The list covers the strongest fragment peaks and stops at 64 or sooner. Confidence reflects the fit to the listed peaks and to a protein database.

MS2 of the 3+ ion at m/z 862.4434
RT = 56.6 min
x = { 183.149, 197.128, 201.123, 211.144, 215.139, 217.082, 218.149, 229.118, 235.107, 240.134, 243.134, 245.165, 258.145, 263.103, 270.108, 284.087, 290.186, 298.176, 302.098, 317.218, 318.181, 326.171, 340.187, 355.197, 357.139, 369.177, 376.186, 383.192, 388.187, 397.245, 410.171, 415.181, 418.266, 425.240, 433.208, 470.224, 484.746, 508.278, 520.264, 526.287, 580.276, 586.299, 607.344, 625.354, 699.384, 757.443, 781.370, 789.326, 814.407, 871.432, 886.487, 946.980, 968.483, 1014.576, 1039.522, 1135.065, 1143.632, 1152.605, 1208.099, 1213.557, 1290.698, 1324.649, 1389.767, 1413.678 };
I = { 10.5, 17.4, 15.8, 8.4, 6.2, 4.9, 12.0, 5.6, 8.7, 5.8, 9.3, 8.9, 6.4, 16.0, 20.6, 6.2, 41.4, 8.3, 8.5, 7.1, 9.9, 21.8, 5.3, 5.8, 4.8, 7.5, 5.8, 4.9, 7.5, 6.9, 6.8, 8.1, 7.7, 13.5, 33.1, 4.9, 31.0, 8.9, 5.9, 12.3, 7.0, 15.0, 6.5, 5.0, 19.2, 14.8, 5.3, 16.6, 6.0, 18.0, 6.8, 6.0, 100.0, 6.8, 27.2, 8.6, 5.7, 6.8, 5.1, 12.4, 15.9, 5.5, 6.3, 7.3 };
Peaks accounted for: {"218.15": "y2", "317.22": "y3", "418.27": "y4", "757.44": "y7", "886.49": "y8", "1014.58": "y9", "1143.63": "y10", "1290.70": "y11", "1389.77": "y12", "946.98": "y17^2", "1208.10": "y21^2", "318.18": "b2", "433.21": "b3", "580.28": "b4", "201.12": "y2-NH3", "290.19": "a2", "284.09": "int(EGD-H2O)", "302.10": "int(EGD)", "340.19": "int(EPL)", "355.20": "int(KEP)", "376.19": "int(DFI)", "410.17": "int(FDF)", "415.18": "int(IEGD)"}
Candidates:
1. (cam)-IFDFIEGDTTVFEKEPLETVAK | probable, 85%
2. none of these | unlikely, 15%
PTMs: carbamidomethylation on the N-terminus
Chemical formula: C119H181N25O39
Calculated monoisotopic mass: 2584.2949 Da
Bonds covered: 14 of 21
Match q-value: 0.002
Protein match: Glucose-1-phosphate cytidylyltransferase (rfbF, C7G9D9)
Species: Roseburia intestinalis
Neutral mass: 2584.308 Da

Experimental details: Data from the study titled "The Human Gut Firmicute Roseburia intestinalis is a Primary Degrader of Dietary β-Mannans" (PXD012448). Sample from Roseburia intestinalis L1-82. Sample conditions: strain: L1-82; genome: PRJNA30005; medium: YCFA with 0.5% acetylated galactoglucomannan; time: mid-exponential phase. The digesting enzyme was trypsin. Precursors were fragmented using HCD; instrument: Q Exactive.